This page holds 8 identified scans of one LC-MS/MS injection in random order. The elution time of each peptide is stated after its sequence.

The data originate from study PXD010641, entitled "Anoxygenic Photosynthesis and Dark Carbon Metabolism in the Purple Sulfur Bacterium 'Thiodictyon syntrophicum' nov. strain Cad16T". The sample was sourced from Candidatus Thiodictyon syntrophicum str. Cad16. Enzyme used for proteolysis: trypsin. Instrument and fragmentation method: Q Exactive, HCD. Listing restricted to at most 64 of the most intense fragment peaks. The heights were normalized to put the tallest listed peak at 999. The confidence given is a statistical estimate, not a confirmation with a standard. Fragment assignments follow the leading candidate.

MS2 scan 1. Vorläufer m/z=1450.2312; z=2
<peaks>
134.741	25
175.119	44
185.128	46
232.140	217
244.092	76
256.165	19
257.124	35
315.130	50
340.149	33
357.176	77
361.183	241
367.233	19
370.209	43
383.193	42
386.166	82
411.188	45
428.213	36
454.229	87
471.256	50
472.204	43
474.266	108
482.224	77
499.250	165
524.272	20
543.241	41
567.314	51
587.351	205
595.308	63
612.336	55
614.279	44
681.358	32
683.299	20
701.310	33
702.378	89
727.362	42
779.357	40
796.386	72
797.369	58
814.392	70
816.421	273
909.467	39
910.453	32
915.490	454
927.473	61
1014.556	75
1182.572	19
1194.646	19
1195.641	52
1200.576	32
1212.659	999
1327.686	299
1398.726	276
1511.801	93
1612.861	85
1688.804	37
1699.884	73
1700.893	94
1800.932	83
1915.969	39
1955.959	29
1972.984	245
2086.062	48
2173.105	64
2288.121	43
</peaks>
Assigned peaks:
mz,ion
175.119,y(1) +R
232.140,y(2) +G
361.183,y(3) +E
474.266,y(4) +I
587.351,y(5) +L
702.378,y(6) +D
816.421,y(7) +N
915.490,y(8) +V
1014.556,y(9) +V
1212.659,y(11) +PT
1327.686,y(12) +D
1398.726,y(13) +A
1511.801,y(14) +L
1612.861,y(15) +T
1699.884,y(16) +S
1800.932,y(17) +T
1915.969,y(18) +D
1972.984,y(19) +G
2086.062,y(20) +L
2173.105,y(21) +S
2288.121,y(22) +D
185.128,b(2) +IA
256.165,b(3) +A
370.209,b(4) +N
499.250,b(5) +E
612.336,b(6) +I
727.362,b(7) +D
814.392,b(8) +S
927.473,b(9) +L
1200.576,b(12) +GDT
1194.646,y(11)-H2O
1195.641,y(11)-NH3
1955.959,y(19)-NH3
482.224,b(5)-NH3
595.308,b(6)-NH3
796.386,b(8)-H2O
797.369,b(8)-NH3
909.467,b(9)-H2O
910.453,b(9)-NH3
1182.572,b(12)-H2O
471.256,a(5)
244.092,NE internal
257.124,AAN internal
315.130,ANE internal
357.176,NEI internal
386.166,AANE internal
428.213,ANEI internal
472.204,NEID internal
1700.893,y(16) isotope
Best hit: IAANEIDSLGDTSTLADPTVVNDLIEGR, probability 0.99
tR = 94.0 min

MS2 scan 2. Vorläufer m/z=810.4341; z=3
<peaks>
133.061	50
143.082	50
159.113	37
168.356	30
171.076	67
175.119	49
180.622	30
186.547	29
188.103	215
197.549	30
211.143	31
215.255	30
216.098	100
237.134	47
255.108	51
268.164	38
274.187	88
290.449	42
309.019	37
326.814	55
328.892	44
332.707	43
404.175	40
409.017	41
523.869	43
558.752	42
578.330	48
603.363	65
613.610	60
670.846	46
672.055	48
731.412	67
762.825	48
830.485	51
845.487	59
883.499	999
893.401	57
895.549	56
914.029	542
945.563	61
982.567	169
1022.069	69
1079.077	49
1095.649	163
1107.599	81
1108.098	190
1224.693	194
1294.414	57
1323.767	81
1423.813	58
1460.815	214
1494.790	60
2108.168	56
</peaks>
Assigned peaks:
mz,ion
175.119,y(1) +R
274.187,y(2) +V
883.499,y(8)
982.567,y(9) +V
1095.649,y(10) +L
1224.693,y(11) +E
1323.767,y(12) +V
1460.815,y(13) +H
914.029,y(17)++
1079.077,y(20)++ +DNT
1107.599,y(21)++ +G
216.098,b(2) +NT
255.108,b(3)-H2O
188.103,a(2)
237.134,VH internal
268.164,PAV internal
603.363,PAVVHV internal
1108.098,y(21)++ isotope
Best hit: NTGDNTPAVVHVELVPGNLVEVR, probability 0.99
tR = 76.9 min

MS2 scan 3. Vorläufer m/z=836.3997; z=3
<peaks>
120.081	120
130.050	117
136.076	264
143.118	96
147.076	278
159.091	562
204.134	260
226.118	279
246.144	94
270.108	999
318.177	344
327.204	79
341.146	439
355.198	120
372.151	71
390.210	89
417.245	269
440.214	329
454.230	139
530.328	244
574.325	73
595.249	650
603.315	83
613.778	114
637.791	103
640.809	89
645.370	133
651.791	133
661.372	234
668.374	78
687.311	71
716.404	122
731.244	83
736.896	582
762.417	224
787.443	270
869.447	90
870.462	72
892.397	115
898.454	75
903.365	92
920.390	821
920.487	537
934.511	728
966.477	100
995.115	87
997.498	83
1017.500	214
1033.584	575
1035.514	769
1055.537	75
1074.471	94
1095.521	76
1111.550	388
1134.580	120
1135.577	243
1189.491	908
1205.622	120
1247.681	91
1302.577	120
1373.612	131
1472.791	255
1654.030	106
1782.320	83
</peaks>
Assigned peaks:
mz,ion
204.134,y(2) +GK
318.177,y(3) +N
417.245,y(4) +V
530.328,y(5) +I
661.372,y(6) +M
762.417,y(7) +T
920.487,y(9) +GT
1035.514,y(10) +D
1134.580,y(11) +V
1205.622,y(12) +A
603.315,y(12)++
920.390,b(8)
1074.471,b(10) +PG
1189.491,b(11) +D
595.249,b(11)++
1302.577,b(12) +I
651.791,b(12)++
1373.612,b(13) +A
687.311,b(13)++
1095.521,b(21)++
1017.500,y(10)-H2O
903.365,b(8)-NH3
892.397,a(8)
270.108,PGD internal
327.204,IVN internal
454.230,PGDIA internal
120.081,F immonium
136.076,Y immonium
Best hit: YDSVHGNFPGDIAVDGTTMIVNGK, probability 0.99
tR = 75.1 min

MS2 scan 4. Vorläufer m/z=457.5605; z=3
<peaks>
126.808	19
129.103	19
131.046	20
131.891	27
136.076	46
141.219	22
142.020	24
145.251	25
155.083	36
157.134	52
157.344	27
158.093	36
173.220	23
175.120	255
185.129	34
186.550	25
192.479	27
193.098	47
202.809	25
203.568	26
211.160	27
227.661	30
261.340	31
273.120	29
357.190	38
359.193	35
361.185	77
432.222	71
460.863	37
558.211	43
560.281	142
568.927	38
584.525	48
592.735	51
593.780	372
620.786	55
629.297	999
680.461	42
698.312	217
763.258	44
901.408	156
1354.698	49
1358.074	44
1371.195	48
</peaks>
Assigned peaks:
mz,ion
175.120,y(1) +R
361.185,y(3) +AD
432.222,y(4) +A
560.281,y(5) +Q
901.408,y(8) +PED
593.780,y(10)++ +ER
629.297,y(11)++ +A
185.129,b(2) +IA
158.093,y(1)-NH3
273.120,y(2)-NH3
620.786,y(11)-NH3++
157.134,a(2)
357.190,AER internal
Best hit: IAERPEDQAADR, probability 0.99
tR = 10.5 min

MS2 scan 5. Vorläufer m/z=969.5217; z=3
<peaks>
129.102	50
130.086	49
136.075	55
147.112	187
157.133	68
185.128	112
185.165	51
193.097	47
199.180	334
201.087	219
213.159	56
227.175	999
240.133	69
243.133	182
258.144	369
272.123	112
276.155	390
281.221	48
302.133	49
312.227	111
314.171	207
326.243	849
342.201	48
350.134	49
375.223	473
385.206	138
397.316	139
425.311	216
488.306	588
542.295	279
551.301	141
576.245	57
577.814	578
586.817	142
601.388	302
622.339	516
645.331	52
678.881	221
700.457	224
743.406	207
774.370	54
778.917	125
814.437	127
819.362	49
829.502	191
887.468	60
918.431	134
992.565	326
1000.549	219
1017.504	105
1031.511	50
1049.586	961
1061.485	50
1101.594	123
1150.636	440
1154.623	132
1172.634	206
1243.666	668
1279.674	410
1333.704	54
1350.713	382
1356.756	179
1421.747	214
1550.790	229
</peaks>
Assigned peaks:
mz,ion
147.112,y(1) +K
276.155,y(2) +E
375.223,y(3) +V
488.306,y(4) +L
601.388,y(5) +L
700.457,y(6) +V
829.502,y(7) +E
992.565,y(8) +Y
1049.586,y(9) +G
1150.636,y(10) +T
1279.674,y(11) +E
1350.713,y(12) +A
1421.747,y(13) +A
1550.790,y(14) +E
227.175,b(2) +IL
326.243,b(3) +V
425.311,b(4) +V
743.406,b(8)
887.468,b(10) +SG
1000.549,b(11) +L
1101.594,b(12) +T
1172.634,b(13) +A
1243.666,b(14) +A
1356.756,b(15) +I
129.102,y(1)-H2O
130.086,y(1)-NH3
258.144,y(2)-H2O
1154.623,b(13)-H2O
199.180,a(2)
397.316,a(4)
157.133,AI-CO internal
185.128,AI internal
185.165,LV-CO internal
201.087,EA internal
213.159,LV internal
243.133,IE internal
272.123,EAA internal
302.133,AET internal
312.227,LVV internal
314.171,AIE internal
342.201,EVL internal
350.134,GYE internal
385.206,AAIE internal
136.075,Y immonium
Best hit: ILVVGGGM(+15.99)SGLTAAIEAAETGYEVLLVEK, probability 0.99
tR = 98.7 min

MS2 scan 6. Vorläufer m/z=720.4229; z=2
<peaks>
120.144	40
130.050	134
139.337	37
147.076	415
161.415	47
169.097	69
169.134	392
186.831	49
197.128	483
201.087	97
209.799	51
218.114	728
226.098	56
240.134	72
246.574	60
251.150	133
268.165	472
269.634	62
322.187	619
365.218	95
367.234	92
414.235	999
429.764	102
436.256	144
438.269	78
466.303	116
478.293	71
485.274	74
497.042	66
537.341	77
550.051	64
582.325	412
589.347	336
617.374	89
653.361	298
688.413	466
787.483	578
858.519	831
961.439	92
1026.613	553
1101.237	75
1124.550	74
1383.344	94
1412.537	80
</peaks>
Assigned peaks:
mz,ion
147.076,y(1) +Q
218.114,y(2) +A
414.235,y(4) +PV
485.274,y(5) +A
582.325,y(6) +P
653.361,y(7) +A
251.150,b(2) +LH
322.187,b(3) +A
589.347,b(6) +PVA
688.413,b(7) +V
787.483,b(8) +V
858.519,b(9) +A
429.764,b(9)++
478.293,b(10)++ +P
1026.613,b(11) +A
130.050,y(1)-NH3
201.087,y(2)-NH3
169.097,AP internal
169.134,PV-CO internal
197.128,PV internal
240.134,APA internal
268.165,APV internal
365.218,PAPV internal
367.234,PVAV internal
436.256,PAPVA internal
466.303,PVAVV internal
537.341,PVAVVA internal
Best hit: LHAPVAVVAPAPVAQ, probability 0.99
tR = 59.1 min

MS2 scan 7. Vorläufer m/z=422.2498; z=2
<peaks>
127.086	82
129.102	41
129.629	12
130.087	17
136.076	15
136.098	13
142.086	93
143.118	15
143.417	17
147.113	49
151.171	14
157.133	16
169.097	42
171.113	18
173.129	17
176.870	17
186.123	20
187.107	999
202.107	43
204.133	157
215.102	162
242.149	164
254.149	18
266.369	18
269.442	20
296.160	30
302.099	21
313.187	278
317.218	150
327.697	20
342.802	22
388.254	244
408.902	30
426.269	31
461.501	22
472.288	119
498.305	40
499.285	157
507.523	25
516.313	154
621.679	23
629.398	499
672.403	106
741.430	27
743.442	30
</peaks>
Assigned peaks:
mz,ion
147.113,y(1) +K
204.133,y(2) +G
317.218,y(3) +L
388.254,y(4) +A
516.313,y(5) +Q
629.398,y(6) +I
215.102,b(2) +DV
129.102,y(1)-H2O
130.087,y(1)-NH3
186.123,y(2)-H2O
499.285,y(5)-NH3
187.107,a(2)
143.118,LG-CO internal
171.113,LG internal
242.149,IQ internal
313.187,IQA internal
426.269,IQAL internal
Best hit: DVIQALGK, probability 0.99
tR = 44.6 min

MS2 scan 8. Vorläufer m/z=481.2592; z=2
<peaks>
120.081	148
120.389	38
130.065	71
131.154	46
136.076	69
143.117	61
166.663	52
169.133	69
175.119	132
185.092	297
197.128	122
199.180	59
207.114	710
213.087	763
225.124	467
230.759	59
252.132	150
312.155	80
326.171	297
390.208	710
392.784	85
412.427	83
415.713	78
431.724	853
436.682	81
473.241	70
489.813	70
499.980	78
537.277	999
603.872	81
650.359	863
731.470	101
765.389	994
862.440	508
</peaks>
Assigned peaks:
mz,ion
175.119,y(1) +R
390.208,y(4) +GSA
537.277,y(5) +F
650.359,y(6) +L
765.389,y(7) +D
862.440,y(8) +P
431.724,y(8)++
197.128,b(2) +VP
312.155,b(3) +D
169.133,a(2)
185.092,PD-CO internal
213.087,PD internal
326.171,PDL internal
473.241,PDLF internal
120.081,F immonium
Best hit: VPDLFGSAR, probability 0.99
tR = 52.5 min